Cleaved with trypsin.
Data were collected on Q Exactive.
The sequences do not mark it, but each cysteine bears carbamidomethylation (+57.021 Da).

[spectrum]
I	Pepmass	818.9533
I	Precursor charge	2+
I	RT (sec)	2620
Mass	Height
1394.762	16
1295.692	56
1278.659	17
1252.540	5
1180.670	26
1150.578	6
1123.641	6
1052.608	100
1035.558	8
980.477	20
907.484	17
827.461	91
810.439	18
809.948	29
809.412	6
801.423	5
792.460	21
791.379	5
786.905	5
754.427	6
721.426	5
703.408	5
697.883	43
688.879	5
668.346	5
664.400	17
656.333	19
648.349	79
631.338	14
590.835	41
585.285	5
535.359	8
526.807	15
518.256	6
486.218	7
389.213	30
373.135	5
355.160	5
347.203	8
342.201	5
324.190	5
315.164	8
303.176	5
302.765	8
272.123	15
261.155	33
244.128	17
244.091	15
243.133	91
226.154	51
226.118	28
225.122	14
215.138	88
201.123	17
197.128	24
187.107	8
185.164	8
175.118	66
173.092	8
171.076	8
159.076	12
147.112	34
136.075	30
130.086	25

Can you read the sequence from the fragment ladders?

The precursor at m/z 818.9533 with charge 2+ has a neutral mass of 1635.892 Da.

y series, read from the C-terminus, beginning at water plus a proton (19.018):
y1 147.112: +128.094 = K
y2 261.155: +114.043 = N
y? 389.213: +128.058 = tentatively Q, or A + G, order unknown
y? 518.256: +129.043 = E
y? 631.338: +113.082 = L/I
y? 827.461: +196.123 = tentatively P + V, order unknown
y? 1052.608: +225.147 = tentatively K + P, order unknown
y? 1123.641: +71.033 = A
y? 1180.670: +57.029 = G
y? 1295.692: +115.022 = D
y? 1394.762: +99.070 = V
From the last y ion to the intact peptide (MH+): 242.14 = tentatively E + L/I, or K + N, order unknown

b series, N-terminal residue first, counted from a proton (1.007):
b2 243.133: +242.126 = tentatively E + L/I, or K + N, order unknown
b3 342.201: +99.068 = V
b? 585.285: +243.084 = tentatively D + Q, or E + N, or G + W, order unknown
b? 810.439: +225.154 = tentatively K + P, order unknown
b? 907.484: +97.045 = P

b 907.484 plus y 631.338 differs from the neutral mass plus two protons by 99.08 = V

These singly charged ions give only part of the sequence: (242.126 Da)VDGA(225.154 Da)PVLE(128.058 Da)NK. Each L may be isoleucine.

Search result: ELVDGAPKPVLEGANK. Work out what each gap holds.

Gap 242.126 -> EL (242.127)
Gap 225.154 -> PK (225.148)
Gap 128.058 -> GA (128.059)
Peptide mass: 1635.883 Da (calculated).

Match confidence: secure
Fragment matches:
ion	m/z
y1+	147.11
y2+	261.16
y4+	389.21
y5+	518.26
y6+	631.34
y8+	827.46
y10+	1052.61
y10++	526.81
y11+	1123.64
y12+	1180.67
y12++	590.84
y13+	1295.69
y13++	648.35
y14+	1394.76
y14++	697.88
y15++	754.43
b2+	243.13
b3+	342.20
b6+	585.29
b8+	810.44
b9+	907.48
b14++	688.88
y1-NH3+	130.09
y2-NH3+	244.13
y3-NH3+	315.16
y13-NH3+	1278.66
b2-H2O+	225.12
b3-H2O+	324.19
a2+	215.14
p-H2O++	809.95
internal PV	197.13
internal GAP	226.12
internal PK	226.15
internal DGA	244.09
internal VDG	272.12
internal PKPVL	535.36
internal PKPVLE	664.40